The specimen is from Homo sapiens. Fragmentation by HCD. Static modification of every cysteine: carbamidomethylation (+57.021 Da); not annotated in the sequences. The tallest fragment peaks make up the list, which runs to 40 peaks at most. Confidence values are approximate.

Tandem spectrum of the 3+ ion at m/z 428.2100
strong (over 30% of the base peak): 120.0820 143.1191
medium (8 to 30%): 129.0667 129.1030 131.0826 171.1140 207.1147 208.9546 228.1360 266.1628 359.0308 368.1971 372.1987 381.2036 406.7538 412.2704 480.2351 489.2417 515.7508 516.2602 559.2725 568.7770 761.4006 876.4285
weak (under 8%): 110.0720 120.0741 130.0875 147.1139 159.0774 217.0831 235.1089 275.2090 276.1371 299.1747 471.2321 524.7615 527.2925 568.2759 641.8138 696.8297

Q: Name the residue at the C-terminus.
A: K, that is, lysine.

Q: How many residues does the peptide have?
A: 11 residues.

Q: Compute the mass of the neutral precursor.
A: Neutral mass: 1281.608 Da; formula: (m/z − 1.00728) × 3.

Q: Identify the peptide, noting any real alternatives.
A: FSATDSFDHKK [0.99]

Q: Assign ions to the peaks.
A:
110.0720: immonium H
120.0820: immonium F
129.1030: y1-H2O
130.0875: y1-NH3
131.0826: int(SA-CO)
147.1139: y1
159.0774: int(SA)
207.1147: a2
217.0831: int(TD)
235.1089: b2
266.1628: int(HK)
275.2090: y2
372.1987: y6-H2O 2+
381.2036: y6 2+
412.2704: y3
480.2351: y8-H2O 2+
489.2417: y8 2+
515.7508: y9-H2O 2+
524.7615: y9 2+
527.2925: y4
559.2725: y10-H2O 2+
568.2759: y10 2+
641.8138: precursor 2+
761.4006: y6
876.4285: y7

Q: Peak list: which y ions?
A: y1, y2, y3, y4, y6, y7, y8, y9 and y10.